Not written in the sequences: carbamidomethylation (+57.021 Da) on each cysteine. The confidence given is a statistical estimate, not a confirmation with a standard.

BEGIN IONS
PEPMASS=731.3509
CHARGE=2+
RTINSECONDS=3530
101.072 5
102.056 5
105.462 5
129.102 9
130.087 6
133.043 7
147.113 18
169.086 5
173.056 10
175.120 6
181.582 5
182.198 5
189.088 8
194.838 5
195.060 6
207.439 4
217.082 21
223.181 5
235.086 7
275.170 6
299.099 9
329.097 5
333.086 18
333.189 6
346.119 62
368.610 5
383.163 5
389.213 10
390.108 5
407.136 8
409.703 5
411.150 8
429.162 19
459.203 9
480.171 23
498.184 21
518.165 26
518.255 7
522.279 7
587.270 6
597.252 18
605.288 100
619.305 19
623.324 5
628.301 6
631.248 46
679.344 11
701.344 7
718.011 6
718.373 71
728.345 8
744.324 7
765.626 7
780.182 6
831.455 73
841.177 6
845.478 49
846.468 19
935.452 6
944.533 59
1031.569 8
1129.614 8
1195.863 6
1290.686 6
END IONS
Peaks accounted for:
147.11	y1
275.17	y2
389.21	y3
518.26	y4
605.29	y5
718.37	y6
831.46	y7
944.53	y8
1129.61	y10
173.06	b1
333.09	b2
390.11	b3
518.17	b4
631.25	b5
744.32	b6
129.10	y1-18
130.09	y1-17
587.27	y5-18
701.34	y6-17
189.09	int SE-28
217.08	int SE
346.12	int CGQ
459.20	int CGQL
101.07	imm(Q)
102.06	imm(E)
133.04	imm(C(cam))
Rank 1: (+43.01)-ECGQLLISENQK
Conf.: firm
Close rivals: none close
Theoretical neutral mass: 1460.6929 Da
Intensity explained: 63%
Bond coverage: 11 of 11
Protein: PHD finger protein 6 (PHF6, Q8IWS0)
Residues: 27-38
Taxon: Homo sapiens
Observed mass: 1460.687 Da
Order not fixed by the main ion series: none

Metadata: Organism of origin: Homo sapiens. Sample conditions: strain: U2OS; extract: His10-SUMO-2 conjugate purification (denaturing). Protein digestion was performed with trypsin. Fragmentation was done with HCD.